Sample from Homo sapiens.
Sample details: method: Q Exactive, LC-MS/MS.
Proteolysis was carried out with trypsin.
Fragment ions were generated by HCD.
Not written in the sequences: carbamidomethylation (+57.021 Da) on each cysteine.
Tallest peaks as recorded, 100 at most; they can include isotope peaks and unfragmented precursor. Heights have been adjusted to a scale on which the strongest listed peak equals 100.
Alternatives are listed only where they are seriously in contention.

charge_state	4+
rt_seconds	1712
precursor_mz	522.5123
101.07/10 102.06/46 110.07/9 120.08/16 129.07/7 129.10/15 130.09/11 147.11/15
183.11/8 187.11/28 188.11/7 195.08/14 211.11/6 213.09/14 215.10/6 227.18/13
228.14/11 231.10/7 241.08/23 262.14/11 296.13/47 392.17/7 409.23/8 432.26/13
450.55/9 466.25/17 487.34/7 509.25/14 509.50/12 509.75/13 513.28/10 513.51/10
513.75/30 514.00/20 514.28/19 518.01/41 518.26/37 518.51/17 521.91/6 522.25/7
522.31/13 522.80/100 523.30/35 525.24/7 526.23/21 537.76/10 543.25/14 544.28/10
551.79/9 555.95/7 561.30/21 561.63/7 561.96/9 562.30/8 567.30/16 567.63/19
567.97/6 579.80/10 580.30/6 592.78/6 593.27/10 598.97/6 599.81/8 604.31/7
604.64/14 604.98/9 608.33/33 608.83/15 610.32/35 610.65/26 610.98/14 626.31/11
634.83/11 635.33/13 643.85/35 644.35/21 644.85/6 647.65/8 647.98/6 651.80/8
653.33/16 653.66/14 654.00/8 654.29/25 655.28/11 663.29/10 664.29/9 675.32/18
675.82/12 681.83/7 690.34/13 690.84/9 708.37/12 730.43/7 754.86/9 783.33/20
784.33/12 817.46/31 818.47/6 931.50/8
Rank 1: EEERQEALRQQEEERK
Match confidence: 0.99
PTMs: none | Elemental formula: C83H139N29O34 | Error: +7.7 ppm | Matched intensity: 47% | Bonds covered: 11 of 15 | Observed mass: 2086.020 Da | Order taken from the database: R4-Q5, R9-Q11, E14-R15
Identified fragments: 101.07 -> imm. Q; 102.06 -> a1; 129.10 -> y1-H2O; 130.09 -> y1-NH3; 147.11 -> y1; 231.10 -> a2; 241.08 -> b2-H2O; 392.17 -> b6-H2O^2; 432.26 -> y3; 518.01 -> prec-H2O^4; 518.26 -> prec-NH3^4; 518.51 -> prec-NH3^4+i; 526.23 -> b4-H2O; 543.25 -> int. EERQ; 544.28 -> y4-NH3; 551.79 -> y8^2; 561.30 -> y4; 567.30 -> y13^3; 599.81 -> y9-NH3^2; 608.33 -> y9^2; 608.83 -> y9^2+i; 610.32 -> y14^3; 610.65 -> y14^3+i; 610.98 -> y14^3+2i; 626.31 -> b10-H2O^2; 634.83 -> y10-H2O^2; 635.33 -> y10-NH3^2; 643.85 -> y10^2; 644.35 -> y10^2+i; 644.85 -> y10^2+2i; 647.65 -> b15^3; 647.98 -> b15^3+i; 653.33 -> y15^3; 653.66 -> y15^3+i; 654.00 -> y15^3+2i; 654.29 -> b5-H2O; 690.34 -> y5; 708.37 -> y11^2; 754.86 -> b12-H2O^2; 783.33 -> b6-H2O; 784.33 -> b6-H2O+i